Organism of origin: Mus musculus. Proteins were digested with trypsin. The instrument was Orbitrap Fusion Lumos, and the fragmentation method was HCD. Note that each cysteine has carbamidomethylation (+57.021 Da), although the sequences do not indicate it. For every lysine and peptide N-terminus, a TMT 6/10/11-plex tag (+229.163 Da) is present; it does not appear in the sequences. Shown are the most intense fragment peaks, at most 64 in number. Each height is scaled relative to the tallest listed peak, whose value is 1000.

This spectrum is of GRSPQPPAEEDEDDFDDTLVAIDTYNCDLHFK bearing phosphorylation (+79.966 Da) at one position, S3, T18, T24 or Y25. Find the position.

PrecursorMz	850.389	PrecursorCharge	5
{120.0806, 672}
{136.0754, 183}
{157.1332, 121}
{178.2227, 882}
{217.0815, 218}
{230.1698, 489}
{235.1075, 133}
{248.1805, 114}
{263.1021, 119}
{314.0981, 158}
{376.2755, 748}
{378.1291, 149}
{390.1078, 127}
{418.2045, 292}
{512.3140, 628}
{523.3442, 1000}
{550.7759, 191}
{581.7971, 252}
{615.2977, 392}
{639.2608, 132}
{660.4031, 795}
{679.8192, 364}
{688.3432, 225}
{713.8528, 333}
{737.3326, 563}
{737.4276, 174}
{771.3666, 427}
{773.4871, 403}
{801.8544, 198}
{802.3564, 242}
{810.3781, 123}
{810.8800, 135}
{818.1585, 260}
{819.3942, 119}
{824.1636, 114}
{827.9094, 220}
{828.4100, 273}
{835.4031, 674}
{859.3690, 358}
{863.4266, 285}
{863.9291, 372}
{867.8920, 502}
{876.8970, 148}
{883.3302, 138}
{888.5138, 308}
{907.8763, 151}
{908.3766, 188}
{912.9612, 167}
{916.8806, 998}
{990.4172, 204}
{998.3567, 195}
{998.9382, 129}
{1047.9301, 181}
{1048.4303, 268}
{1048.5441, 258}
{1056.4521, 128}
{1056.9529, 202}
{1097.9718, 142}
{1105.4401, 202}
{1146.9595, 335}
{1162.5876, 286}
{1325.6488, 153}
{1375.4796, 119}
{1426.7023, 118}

The modification is located at S3, i.e. GRS(ph)PQPPAEEDEDDFDDTLVAIDTYNCDLHFK. S3, not T18, is consistent with b11^2+ at 737.3326, b5 at 835.4031 and b14^2+ at 916.8806. When tested against b11^2+ at 737.3326, b5 at 835.4031 and b14^2+ at 916.8806, the placement at S3 holds and the placement at T24 does not. Compatible with b11^2+ at 737.3326, b5 at 835.4031 and b14^2+ at 916.8806: S3. Not compatible: Y25.

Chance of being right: 99%
Assignments:
mz,ion
523.34,y2
916.88,b14^2+
660.40,y3
376.28,y1
835.40,b5
120.08,Imm-F
512.31,b3-H3PO4
737.33,b11^2+
867.89,b14-H3PO4^2+
230.17,tag ion
771.37,y10^2+
773.49,y4
615.30,b9^2+
863.93,y12^2+ 13C
679.82,b10^2+
859.37,b13^2+
1146.96,b18-H2O^2+
713.85,y9^2+
888.51,y5
418.20,b5^2+
1162.59,y7
863.43,y12^2+
828.41,y11^2+ 13C
1048.43,b16^2+ 13C
1048.54,y6
581.80,y7^2+
802.36,b12^2+ 13C
688.34,b11-H3PO4^2+
827.91,y11^2+
217.08,internal DT
990.42,b15^2+
1056.95,b17-H3PO4^2+ 13C
1105.44,b17^2+
801.85,b12^2+
550.78,b8^2+
908.38,b14-H2O^2+ 13C
136.08,Imm-Y
1047.93,b16^2+
737.43,b5-H3PO4
912.96,y13^2+
1325.65,y8
907.88,b14-H2O^2+
378.13,internal DDF
810.88,b13-H3PO4^2+ 13C
235.11,internal DF-CO
639.26,internal PPAEED
998.94,b16-H3PO4^2+
1056.45,b17-H3PO4^2+
390.11,internal NCD
810.38,b13-H3PO4^2+
819.39,y11-NH3^2+
263.10,internal DF
1426.70,y9